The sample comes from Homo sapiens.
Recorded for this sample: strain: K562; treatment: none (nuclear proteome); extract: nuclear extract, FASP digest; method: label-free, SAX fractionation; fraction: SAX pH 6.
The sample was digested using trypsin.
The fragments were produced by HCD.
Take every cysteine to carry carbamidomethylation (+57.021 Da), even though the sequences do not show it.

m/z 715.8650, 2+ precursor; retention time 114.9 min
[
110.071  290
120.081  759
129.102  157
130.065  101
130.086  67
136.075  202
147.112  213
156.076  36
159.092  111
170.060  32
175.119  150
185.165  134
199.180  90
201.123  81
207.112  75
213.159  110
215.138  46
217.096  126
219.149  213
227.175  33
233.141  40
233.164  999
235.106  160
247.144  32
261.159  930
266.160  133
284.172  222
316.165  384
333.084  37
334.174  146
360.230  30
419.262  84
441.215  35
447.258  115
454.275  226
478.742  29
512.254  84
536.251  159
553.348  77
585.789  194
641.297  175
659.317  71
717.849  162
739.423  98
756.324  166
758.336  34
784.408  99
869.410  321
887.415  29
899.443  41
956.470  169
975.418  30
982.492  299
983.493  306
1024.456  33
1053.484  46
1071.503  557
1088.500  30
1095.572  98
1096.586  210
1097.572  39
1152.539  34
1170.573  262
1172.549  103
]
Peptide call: IFVN(+0.98)GCWVGIHK
Match confidence: very strong
Theoretical neutral mass: 1429.7176 Da
Source protein: DNA-directed RNA polymerase II subunit RPB2 (POLR2B, P30876)
Position in protein: 567-578
Precursor neutral mass: 1429.715 Da
Order not fixed by the main ion series: G9-I10
Labelled peaks: 110.071: Imm-H | 120.081: Imm-F | 129.102: y1-H2O | 130.086: y1-NH3 | 147.112: y1 | 159.092: Imm-W | 219.149: internal FV-CO | 233.164: a2 | 247.144: internal FV | 261.159: b2 | 266.160: y2-H2O | 284.172: y2 | 333.084: internal N(+0.98)GC | 360.230: b3 | 454.275: y4 | 478.742: y8++ | 536.251: y9++ | 553.348: y5 | 585.789: y10++ | 659.317: y11++ | 739.423: y6 | 899.443: y7 | 956.470: y8 | 1071.503: y9 | 1170.573: y10